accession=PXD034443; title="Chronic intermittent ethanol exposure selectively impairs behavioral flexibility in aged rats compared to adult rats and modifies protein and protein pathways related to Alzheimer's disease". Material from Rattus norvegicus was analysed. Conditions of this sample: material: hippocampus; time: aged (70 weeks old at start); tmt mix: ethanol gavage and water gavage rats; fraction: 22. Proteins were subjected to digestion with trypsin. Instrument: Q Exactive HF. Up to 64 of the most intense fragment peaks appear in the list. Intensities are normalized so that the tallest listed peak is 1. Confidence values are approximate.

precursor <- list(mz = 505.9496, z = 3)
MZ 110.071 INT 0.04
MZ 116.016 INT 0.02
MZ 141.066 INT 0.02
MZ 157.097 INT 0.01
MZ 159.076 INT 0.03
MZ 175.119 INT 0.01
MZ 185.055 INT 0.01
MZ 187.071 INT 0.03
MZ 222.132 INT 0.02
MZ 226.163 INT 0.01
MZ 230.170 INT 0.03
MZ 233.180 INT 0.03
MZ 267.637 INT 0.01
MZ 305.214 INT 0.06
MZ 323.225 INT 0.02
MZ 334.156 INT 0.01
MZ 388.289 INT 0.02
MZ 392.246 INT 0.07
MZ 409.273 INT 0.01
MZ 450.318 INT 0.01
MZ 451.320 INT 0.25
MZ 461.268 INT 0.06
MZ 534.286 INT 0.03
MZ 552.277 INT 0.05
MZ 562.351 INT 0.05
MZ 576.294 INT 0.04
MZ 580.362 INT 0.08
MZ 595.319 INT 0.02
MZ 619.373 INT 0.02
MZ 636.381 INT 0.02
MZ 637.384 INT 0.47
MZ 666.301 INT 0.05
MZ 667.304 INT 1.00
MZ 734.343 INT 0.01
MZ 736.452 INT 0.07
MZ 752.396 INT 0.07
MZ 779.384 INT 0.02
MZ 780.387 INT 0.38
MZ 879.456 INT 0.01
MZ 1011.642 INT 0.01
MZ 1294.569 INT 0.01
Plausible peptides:
1. (+304.21)-SC(+57.02)DLVGEK(+304.21) 0.99
Modifications: a TMTpro tag on the N-terminus, carbamidomethylation on C2 and a TMTpro tag on K8 | Matched intensity: 83% | Bond coverage: 7 of 7 | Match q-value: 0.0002 | Species: Rattus norvegicus | Observed mass: 1514.827 Da | Residues the ladder does not order: none
Interpreted peaks: 157.097 (internal VG) | 159.076 (internal GE-28) | 187.071 (internal GE) | 226.163 (y1(2+)) | 305.214 (intact tag) | 392.246 (b1) | 451.320 (y1) | 552.277 (b2) | 562.351 (y2-18) | 580.362 (y2) | 619.373 (y3-18) | 637.384 (y3) | 667.304 (b3) | 736.452 (y4) | 752.396 (a4) | 780.387 (b4) | 879.456 (b5)